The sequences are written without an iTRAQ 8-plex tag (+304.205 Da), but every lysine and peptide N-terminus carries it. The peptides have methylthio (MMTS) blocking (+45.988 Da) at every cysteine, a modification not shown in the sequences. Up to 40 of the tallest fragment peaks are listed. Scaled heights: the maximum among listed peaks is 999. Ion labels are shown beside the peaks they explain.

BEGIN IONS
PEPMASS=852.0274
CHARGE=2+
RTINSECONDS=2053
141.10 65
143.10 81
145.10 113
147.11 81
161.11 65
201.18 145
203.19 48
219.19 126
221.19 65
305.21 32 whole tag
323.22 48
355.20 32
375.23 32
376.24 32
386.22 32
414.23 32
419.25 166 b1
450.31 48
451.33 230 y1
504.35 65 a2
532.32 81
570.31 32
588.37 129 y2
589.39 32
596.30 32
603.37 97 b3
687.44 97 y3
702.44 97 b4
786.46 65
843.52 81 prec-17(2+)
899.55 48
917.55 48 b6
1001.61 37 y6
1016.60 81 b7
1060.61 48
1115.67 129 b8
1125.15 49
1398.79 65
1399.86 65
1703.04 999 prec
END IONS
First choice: NLAVSQVVHK
Probability: 99%
PTMs: only the fixed ones | Precursor mass error: +3.0 ppm | Intensity explained: 59% | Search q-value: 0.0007 | Organism: Homo sapiens | Residues the ladder does not order: L2-A3, S5-Q6

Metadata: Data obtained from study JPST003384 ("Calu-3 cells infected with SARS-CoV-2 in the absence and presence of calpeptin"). The sample under study is from Homo sapiens. Sample details: strain: Calu-3; material: cells. Digestion of the proteins employed trypsin. Instrument of acquisition: TripleTOF 5600.